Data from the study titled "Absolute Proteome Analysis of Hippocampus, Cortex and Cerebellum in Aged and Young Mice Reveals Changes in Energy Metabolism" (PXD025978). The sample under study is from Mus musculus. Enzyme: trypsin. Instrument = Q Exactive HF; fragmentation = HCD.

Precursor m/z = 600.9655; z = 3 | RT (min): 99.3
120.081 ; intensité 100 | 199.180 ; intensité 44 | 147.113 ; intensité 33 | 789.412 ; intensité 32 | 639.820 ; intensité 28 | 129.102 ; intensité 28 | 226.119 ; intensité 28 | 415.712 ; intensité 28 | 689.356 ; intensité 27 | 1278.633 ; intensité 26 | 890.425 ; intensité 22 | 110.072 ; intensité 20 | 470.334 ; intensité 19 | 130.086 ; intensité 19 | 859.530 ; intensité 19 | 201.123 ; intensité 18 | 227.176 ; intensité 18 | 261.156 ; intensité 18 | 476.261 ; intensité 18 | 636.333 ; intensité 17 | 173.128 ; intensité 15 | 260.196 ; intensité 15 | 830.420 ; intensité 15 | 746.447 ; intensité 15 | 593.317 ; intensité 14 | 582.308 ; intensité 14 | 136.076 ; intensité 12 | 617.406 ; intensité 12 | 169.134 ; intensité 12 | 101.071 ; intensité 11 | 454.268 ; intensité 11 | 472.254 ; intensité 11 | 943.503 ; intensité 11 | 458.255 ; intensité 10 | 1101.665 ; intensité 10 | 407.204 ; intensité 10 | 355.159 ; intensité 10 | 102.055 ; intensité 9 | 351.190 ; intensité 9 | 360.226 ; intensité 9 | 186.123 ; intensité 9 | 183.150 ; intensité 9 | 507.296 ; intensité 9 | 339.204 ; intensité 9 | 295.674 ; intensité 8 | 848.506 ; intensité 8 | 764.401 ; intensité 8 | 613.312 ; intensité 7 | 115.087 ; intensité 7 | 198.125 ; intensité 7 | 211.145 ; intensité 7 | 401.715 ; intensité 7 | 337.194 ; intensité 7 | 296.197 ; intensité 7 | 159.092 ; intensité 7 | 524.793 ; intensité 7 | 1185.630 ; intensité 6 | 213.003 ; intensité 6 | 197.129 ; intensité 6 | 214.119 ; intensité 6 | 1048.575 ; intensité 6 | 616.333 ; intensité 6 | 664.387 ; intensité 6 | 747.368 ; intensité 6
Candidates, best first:
#1 LPSGVFSSDFQEFVNK - 99%
PTMs: none
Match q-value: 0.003
From protein: Dual specificity mitogen-activated protein kinase kinase 2 (Map2k2, Q63932)
Residues: 334-349
Protein's organism: Mus musculus
Neutral mass: 1799.875 Da
Peak assignments: 147.11 (y1), 261.16 (y2), 360.23 (y3), 507.30 (y4), 636.33 (y5), 764.40 (y6), 211.15 (b2), 454.27 (b5), 890.43 (b9), 129.10 (y1-H2O), 130.09 (y1-NH3), 747.37 (y6-NH3), 183.15 (a2), 101.07 (immonium Q), 102.06 (immonium E), 120.08 (immonium F)